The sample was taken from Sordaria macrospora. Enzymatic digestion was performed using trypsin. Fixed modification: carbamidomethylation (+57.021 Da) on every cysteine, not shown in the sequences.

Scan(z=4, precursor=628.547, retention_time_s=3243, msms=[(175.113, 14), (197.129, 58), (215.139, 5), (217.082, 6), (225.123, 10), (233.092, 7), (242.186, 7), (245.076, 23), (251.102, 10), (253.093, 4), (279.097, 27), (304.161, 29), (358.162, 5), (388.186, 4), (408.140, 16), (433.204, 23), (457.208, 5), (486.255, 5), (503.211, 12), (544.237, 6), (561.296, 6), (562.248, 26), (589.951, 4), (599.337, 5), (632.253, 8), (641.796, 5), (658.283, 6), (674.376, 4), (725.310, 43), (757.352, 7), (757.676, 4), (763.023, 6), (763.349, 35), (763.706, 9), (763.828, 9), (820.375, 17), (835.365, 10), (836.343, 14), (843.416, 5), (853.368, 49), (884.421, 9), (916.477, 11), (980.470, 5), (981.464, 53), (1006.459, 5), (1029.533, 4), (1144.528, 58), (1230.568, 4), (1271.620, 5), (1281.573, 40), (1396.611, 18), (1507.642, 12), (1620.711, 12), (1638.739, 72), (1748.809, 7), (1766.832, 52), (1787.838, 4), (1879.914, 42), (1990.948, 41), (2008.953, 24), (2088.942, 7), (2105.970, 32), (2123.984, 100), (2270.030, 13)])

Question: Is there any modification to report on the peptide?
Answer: Yes; cyclisation to pyroglutamate on the N-terminus.

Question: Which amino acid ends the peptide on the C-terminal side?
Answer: Arginine, i.e. R.

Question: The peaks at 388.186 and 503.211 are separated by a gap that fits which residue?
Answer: That is a gap of 115.025, so it matches aspartate (D) (residue mass 115.027).

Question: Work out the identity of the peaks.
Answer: a2 (197.13); internal DE-CO (217.08); b2 (225.12); internal LK (242.19); internal DE (245.08); internal YD-CO (251.10); internal DH (253.09); internal YD (279.10); y2 (304.16); internal DEL (358.16); b3 (388.19); internal YDE (408.14); y3 (433.20); internal DELK (486.26); b4 (503.21); y4-H2O (544.24); y4 (562.25); b5 (632.25); y5 (725.31); b12-NH3++ (757.35); y17+++ (763.02); y6-H2O (835.37); y6-NH3 (836.34); y6 (853.37); y7 (981.46); y8 (1144.53); y9 (1281.57); y10 (1396.61); y11-H2O (1507.64); y12-H2O (1620.71); y12 (1638.74); y13-H2O (1748.81); y13 (1766.83); y14 (1879.91); y15-H2O (1990.95); y15 (2008.95); y16-H2O (2105.97); y16 (2123.98); y17-NH3 (2270.03)

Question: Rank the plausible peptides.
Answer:
1) (-17.03)-QLYDELKLEDHYKQYEEER, firm